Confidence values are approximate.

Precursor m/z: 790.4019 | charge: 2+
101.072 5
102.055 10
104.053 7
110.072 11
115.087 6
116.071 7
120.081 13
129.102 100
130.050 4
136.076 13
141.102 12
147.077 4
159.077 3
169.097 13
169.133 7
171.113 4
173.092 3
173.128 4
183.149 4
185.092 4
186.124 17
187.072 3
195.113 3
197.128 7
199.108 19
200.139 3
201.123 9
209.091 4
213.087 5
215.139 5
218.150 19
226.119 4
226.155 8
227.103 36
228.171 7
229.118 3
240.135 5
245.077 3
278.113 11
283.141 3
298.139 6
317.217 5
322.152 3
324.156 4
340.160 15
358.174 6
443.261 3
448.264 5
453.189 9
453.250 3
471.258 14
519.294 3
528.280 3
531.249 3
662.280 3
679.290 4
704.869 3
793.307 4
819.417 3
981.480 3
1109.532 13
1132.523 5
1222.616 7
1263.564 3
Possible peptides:
- GDGKIGADEFAAMVKA (confidence 90%)
Mods: none; Bond coverage: 8 of 15; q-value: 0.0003; Observed mass: 1578.789 Da
Assigned peaks: 218.150 y2, 340.160 b4-H2O, 471.258 b5, 120.081 imm. F, 1109.532 y11, 102.055 imm. E, 201.123 y2-NH3, 1222.616 y12, 104.053 imm. M, 358.174 b4, 1132.523 b12, 448.264 y4, 317.217 y3, 1263.564 b13, 453.250 b5-H2O, 519.294 y5, 528.280 b6, 981.480 y9, 443.261 a5, 200.139 y2-H2O, 531.249 b11(2+)

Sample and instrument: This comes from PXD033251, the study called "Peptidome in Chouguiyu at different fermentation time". This one is from Siniperca chuatsi. The study profiles the peptidome of Chouguiyu, a traditional fermented mandarin fish, after 0, 4 and 8 days of fermentation, with three samples per time point. It aims to identify ACE inhibitory peptides, their precursor proteins, and the microbes whose proteases may form them. Conditions of this sample: material: fermented fish (Chouguiyu); treatment: spontaneous fermentation; time: 8 days fermentation; extract: peptide extract (0.01 M HCl, ethanol deproteinised). The peptides under study were measured in the absence of a protease digestion step. For these measurements the instrument was Q Exactive HF and fragmentation was done by HCD.